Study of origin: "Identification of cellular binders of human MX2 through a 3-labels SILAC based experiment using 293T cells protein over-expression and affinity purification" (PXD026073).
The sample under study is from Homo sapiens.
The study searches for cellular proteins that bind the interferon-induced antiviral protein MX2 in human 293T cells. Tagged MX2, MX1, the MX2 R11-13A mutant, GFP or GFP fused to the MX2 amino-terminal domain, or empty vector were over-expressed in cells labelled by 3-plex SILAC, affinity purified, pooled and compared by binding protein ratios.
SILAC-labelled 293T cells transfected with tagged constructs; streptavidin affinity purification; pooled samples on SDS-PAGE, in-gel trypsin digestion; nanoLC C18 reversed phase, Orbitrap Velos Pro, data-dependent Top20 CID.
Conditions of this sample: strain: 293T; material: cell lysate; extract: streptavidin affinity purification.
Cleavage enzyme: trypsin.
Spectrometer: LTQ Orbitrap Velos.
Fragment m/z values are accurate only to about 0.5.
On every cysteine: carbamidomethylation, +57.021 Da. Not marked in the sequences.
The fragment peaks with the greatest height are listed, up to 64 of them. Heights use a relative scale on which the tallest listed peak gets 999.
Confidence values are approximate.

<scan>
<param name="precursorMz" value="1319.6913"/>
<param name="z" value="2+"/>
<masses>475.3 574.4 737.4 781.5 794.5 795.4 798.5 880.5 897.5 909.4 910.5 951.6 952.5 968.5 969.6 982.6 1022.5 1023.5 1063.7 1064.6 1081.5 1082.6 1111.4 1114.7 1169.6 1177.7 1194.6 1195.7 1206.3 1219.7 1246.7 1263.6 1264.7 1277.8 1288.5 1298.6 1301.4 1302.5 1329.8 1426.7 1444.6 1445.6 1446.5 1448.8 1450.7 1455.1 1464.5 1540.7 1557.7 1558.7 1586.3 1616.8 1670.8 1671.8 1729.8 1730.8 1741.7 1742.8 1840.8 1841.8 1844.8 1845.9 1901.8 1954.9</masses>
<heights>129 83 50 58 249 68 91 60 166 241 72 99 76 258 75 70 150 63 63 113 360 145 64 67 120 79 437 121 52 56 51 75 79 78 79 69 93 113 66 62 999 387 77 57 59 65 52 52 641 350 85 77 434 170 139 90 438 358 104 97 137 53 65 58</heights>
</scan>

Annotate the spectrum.
y4 475.3, y5 +V 574.4, y6 +Y 737.4, y7 +G 794.5, y8 +D 909.4, y9 +L 1022.5, y10 +F 1169.6, y12 +DC 1444.6, y13 +I 1557.7, y14 +L 1670.8, y15 +A 1741.7, y16 +V 1840.8, y21 2+ 1206.3, b7 798.5, b8 +V 897.5, b9 +A 968.5, b10 +L 1081.5, b11 +I 1194.6, b14 +DCF 1616.8, b15 +L 1729.8, b16 +D 1844.8, b17 +G 1901.8, y12-H2O 1426.7, y13-NH3 1540.7, b7-NH3 781.5, b8-NH3 880.5, b9-NH3 951.6, b10-H2O 1063.7, b10-NH3 1064.6, b11-NH3 1177.7, y7 isotope 795.4, y8 isotope 910.5, b9-NH3 isotope 952.5, b9 isotope 969.6, y9 isotope 1023.5, b10 isotope 1082.6, b11 isotope 1195.7, y12 isotope 1445.6, y13 isotope 1558.7, y14 isotope 1671.8, b15 isotope 1730.8, y15 isotope 1742.8, y16 isotope 1841.8, b16 isotope 1845.9

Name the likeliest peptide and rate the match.
NIVTEQLVALIDCFLDGYVSQLK (99%)

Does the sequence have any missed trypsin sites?
Zero.